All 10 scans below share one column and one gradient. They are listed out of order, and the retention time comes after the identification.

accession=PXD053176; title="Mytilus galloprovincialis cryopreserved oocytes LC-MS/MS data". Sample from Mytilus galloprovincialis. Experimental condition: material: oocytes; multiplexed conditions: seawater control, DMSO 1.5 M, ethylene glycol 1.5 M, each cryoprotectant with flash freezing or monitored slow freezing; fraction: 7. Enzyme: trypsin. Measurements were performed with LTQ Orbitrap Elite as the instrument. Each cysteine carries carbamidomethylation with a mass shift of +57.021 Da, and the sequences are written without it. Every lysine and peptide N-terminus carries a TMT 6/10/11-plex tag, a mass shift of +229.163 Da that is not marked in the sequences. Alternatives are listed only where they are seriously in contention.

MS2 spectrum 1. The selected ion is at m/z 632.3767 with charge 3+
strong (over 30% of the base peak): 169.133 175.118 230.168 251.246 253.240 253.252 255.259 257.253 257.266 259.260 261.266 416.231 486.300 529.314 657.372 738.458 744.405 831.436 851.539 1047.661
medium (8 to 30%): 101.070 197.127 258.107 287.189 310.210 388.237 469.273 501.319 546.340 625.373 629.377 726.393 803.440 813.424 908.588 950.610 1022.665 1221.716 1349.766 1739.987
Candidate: GELQSSPVLIRPTLR
Probability: 99%
Assignments:
m/z 101.070: Q immonium
m/z 169.133: internal PV-CO
m/z 175.118: y1
m/z 197.127: internal PV
m/z 230.168: tag ion
m/z 287.189: b1
m/z 310.210: internal PVL
m/z 388.237: a2
m/z 416.231: b2
m/z 469.273: y4-NH3
m/z 486.300: y4
m/z 501.319: a3
m/z 529.314: b3
m/z 625.373: y5-NH3
m/z 629.377: a4
m/z 657.372: b4
m/z 726.393: b5-H2O
m/z 738.458: y6-NH3
m/z 744.405: b5
m/z 803.440: a6
m/z 813.424: b6-H2O
m/z 831.436: b6
m/z 851.539: y7-NH3
m/z 950.610: y8-NH3
m/z 1047.661: y9-NH3
m/z 1221.716: y11-NH3
RT: 107.3 min

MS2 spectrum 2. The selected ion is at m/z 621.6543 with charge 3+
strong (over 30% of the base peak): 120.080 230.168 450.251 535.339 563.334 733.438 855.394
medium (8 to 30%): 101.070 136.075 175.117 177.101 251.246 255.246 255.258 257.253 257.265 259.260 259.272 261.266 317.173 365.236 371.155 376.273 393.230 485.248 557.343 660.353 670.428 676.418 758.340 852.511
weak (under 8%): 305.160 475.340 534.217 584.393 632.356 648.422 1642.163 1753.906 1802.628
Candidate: YGLIGFQPGTDYFR
Probability: 99%
Assignments:
m/z 101.070: Q immonium
m/z 120.080: F immonium
m/z 136.075: Y immonium
m/z 175.117: y1
m/z 230.168: tag ion
m/z 305.160: y2-NH3
m/z 365.236: a1
m/z 371.155: internal PGTD
m/z 393.230: b1
m/z 450.251: b2
m/z 485.248: y3
m/z 534.217: internal PGTDY
m/z 535.339: a3
m/z 563.334: b3
m/z 648.422: a4
m/z 676.418: b4
m/z 733.438: b5
m/z 758.340: y6
m/z 855.394: y7
RT: 160.2 min

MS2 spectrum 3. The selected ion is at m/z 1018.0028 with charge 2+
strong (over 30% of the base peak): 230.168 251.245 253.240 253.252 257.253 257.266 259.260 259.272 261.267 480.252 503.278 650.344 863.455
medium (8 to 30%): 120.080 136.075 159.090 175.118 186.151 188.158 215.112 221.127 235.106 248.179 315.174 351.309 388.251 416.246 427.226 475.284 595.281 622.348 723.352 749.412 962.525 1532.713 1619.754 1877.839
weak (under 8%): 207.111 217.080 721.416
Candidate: WSFVNVVYTDDTFGR
Probability: 99%
Assignments:
m/z 120.080: F immonium
m/z 136.075: Y immonium
m/z 159.090: W immonium
m/z 175.118: y1
m/z 215.112: y2-NH3
m/z 230.168: tag ion
m/z 388.251: a1
m/z 416.246: b1
m/z 475.284: a2
m/z 480.252: y4
m/z 503.278: b2
m/z 595.281: y5
m/z 622.348: a3
m/z 650.344: b3
m/z 721.416: a4
m/z 749.412: b4
m/z 863.455: b5
m/z 962.525: b6
m/z 1532.713: y13
m/z 1619.754: y14
RT: 175.5 min

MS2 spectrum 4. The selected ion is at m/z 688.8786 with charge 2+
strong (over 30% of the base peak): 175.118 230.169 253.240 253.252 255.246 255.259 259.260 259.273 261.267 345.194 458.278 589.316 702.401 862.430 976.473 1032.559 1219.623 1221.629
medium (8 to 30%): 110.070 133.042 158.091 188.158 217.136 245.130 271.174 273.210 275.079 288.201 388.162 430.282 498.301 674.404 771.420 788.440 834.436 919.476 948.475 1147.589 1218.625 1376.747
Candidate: DLMLCNLIR
Probability: 99%
Assignments:
m/z 133.042: C(cam) immonium
m/z 158.091: y1-NH3
m/z 175.118: y1
m/z 230.169: tag ion
m/z 271.174: y2-NH3
m/z 288.201: y2
m/z 345.194: b1
m/z 388.162: internal LCN
m/z 430.282: a2
m/z 458.278: b2
m/z 498.301: y4-NH3
m/z 589.316: b3
m/z 674.404: a4
m/z 702.401: b4
m/z 788.440: y6
m/z 834.436: a5
m/z 862.430: b5
m/z 919.476: y7
m/z 948.475: a6
m/z 976.473: b6
m/z 1032.559: y8
m/z 1376.747: precursor
RT: 146.6 min

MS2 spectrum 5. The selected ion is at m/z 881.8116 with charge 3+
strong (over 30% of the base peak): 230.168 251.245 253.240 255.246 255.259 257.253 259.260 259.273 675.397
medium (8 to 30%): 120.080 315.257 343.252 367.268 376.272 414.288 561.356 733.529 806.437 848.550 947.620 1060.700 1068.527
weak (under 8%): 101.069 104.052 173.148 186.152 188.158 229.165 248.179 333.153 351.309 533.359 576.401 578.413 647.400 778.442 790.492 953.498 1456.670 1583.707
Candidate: IAFNMFDTDGNQIVDKK
Probability: 99%
Assignments:
m/z 101.069: Q immonium
m/z 104.052: M immonium
m/z 120.080: F immonium
m/z 230.168: tag ion
m/z 315.257: a1
m/z 333.153: internal AFN
m/z 343.252: b1
m/z 367.268: y2^2
m/z 376.272: y1
m/z 414.288: b2
m/z 533.359: a3
m/z 561.356: b3
m/z 647.400: a4
m/z 675.397: b4
m/z 733.529: y2
m/z 778.442: a5
m/z 806.437: b5
m/z 848.550: y3
m/z 947.620: y4
m/z 953.498: b6
m/z 1060.700: y5
m/z 1068.527: b7
m/z 1583.707: b12
RT: 148.3 min

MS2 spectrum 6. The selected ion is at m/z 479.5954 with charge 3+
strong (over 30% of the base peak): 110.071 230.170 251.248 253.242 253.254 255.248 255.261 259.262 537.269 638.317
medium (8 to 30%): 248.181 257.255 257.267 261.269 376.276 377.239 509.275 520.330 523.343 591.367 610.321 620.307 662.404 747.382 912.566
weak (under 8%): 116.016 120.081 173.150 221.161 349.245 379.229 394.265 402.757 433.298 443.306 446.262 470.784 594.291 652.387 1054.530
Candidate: FCTHAASGK
Probability: 90%
Assignments:
m/z 110.071: H immonium
m/z 120.081: F immonium
m/z 230.170: tag ion
m/z 349.245: a1
m/z 376.276: y1
m/z 377.239: b1
m/z 433.298: y2
m/z 509.275: a2
m/z 520.330: y3
m/z 537.269: b2
m/z 591.367: y4
m/z 610.321: a3
m/z 620.307: b3-H2O
m/z 638.317: b3
m/z 662.404: y5
RT: 60.8 min

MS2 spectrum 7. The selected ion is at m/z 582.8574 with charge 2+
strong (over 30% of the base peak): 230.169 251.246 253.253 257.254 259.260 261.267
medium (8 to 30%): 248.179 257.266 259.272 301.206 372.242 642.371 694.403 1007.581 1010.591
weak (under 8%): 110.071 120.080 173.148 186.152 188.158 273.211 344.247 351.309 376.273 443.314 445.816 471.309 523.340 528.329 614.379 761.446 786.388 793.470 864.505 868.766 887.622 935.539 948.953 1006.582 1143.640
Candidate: AAVGNFK
Probability: 99%
Assignments:
m/z 120.080: F immonium
m/z 230.169: tag ion
m/z 273.211: a1
m/z 301.206: b1
m/z 344.247: a2
m/z 372.242: b2
m/z 376.273: y1
m/z 443.314: a3
m/z 471.309: b3
m/z 523.340: y2
m/z 528.329: b4
m/z 614.379: a5
m/z 642.371: b5
m/z 694.403: y4
m/z 793.470: y5
m/z 864.505: y6
RT: 85.6 min

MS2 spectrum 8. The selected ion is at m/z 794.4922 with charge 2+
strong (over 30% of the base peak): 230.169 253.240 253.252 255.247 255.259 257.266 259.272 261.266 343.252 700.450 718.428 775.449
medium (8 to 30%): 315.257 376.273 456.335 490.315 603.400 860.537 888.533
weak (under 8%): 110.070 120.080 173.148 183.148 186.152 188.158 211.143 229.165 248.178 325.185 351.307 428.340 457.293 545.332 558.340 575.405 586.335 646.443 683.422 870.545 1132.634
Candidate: LLFDGIPLNK
Probability: 99%
Assignments:
m/z 120.080: F immonium
m/z 230.169: tag ion
m/z 315.257: a1
m/z 325.185: internal PLN
m/z 343.252: b1
m/z 376.273: y1
m/z 428.340: a2
m/z 456.335: b2
m/z 490.315: y2
m/z 575.405: a3
m/z 603.400: b3
m/z 683.422: y4-NH3
m/z 700.450: y4
m/z 718.428: b4
m/z 775.449: b5
m/z 860.537: a6
m/z 888.533: b6
RT: 162.5 min

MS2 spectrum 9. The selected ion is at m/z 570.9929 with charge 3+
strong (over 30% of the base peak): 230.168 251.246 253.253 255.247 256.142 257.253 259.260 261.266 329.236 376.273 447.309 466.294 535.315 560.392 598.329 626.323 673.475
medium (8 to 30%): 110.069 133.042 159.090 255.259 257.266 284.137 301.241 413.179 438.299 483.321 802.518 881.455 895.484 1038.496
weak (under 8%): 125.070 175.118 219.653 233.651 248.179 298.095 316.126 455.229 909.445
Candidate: VHCPWELLAK
Probability: 99%
Assignments:
m/z 110.069: H immonium
m/z 133.042: C(cam) immonium
m/z 159.090: W immonium
m/z 230.168: tag ion
m/z 233.651: b2^2
m/z 256.142: internal PW-CO
m/z 284.137: internal PW
m/z 298.095: internal HC
m/z 301.241: a1
m/z 316.126: internal WE
m/z 329.236: b1
m/z 376.273: y1
m/z 413.179: internal PWE
m/z 438.299: a2
m/z 447.309: y2
m/z 455.229: b5^2
m/z 466.294: b2
m/z 560.392: y3
m/z 598.329: a3
m/z 626.323: b3
m/z 673.475: y4
m/z 802.518: y5
m/z 881.455: a5
m/z 909.445: b5
m/z 1038.496: b6
RT: 125.9 min

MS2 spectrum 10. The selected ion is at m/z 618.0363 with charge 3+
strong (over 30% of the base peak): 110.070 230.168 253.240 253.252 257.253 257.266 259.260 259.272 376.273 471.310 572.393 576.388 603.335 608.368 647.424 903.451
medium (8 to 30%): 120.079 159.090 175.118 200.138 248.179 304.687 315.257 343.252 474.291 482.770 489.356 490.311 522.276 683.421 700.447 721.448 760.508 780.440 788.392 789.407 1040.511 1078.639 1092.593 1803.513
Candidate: LQHIENQLASIK
Probability: 99%
Assignments:
m/z 110.070: H immonium
m/z 230.168: tag ion
m/z 304.687: b3^2
m/z 315.257: a1
m/z 343.252: b1
m/z 376.273: y1
m/z 471.310: b2
m/z 482.770: b6^2
m/z 489.356: y2
m/z 576.388: y3
m/z 608.368: b3
m/z 647.424: y4
m/z 721.448: b4
m/z 760.508: y5
m/z 1092.593: b7
RT: 120.3 min